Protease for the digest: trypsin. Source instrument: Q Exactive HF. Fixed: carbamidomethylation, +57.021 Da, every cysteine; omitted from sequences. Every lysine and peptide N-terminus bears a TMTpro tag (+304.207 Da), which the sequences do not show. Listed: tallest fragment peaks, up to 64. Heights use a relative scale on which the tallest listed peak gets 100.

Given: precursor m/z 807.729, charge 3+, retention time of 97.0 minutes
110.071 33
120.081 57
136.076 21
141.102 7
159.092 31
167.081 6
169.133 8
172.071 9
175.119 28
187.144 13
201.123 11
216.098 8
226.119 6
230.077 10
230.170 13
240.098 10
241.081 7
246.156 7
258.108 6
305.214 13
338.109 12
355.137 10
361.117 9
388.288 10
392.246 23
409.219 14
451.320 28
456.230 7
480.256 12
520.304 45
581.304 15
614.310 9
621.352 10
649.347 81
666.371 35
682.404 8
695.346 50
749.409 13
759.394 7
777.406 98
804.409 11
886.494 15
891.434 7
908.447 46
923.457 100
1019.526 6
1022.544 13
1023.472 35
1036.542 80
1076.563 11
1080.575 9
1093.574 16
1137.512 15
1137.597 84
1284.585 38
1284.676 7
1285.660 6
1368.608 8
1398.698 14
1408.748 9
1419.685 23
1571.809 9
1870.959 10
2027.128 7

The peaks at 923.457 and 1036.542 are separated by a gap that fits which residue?
They sit 113.085 apart, and that matches leucine or isoleucine (L/I) (residue mass 113.084).

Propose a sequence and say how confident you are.
SQEQMDNFTLDINTAYAR
Reliability: very high

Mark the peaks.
{"175.12": "y1", "246.16": "y2", "409.22": "y3", "480.26": "y4", "581.30": "y5", "695.35": "y6", "923.46": "y8", "1036.54": "y9", "1137.60": "y10", "1398.70": "y12", "392.25": "b1", "520.30": "b2", "649.35": "b3", "777.41": "b4", "908.45": "b5", "1023.47": "b6", "1137.51": "b7", "1284.59": "b8", "759.39": "b4-H2O", "1368.61": "b9-NH3", "621.35": "a3", "749.41": "a4", "216.10": "int NT", "230.08": "int DN", "240.10": "int QE-H2O", "258.11": "int QE", "361.12": "int MDN", "120.08": "imm. F", "136.08": "imm. Y", "305.21": "cleaved tag"}

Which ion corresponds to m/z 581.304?
m/z 581.304: y5, the last 5 residues (TAYAR), charge 1+.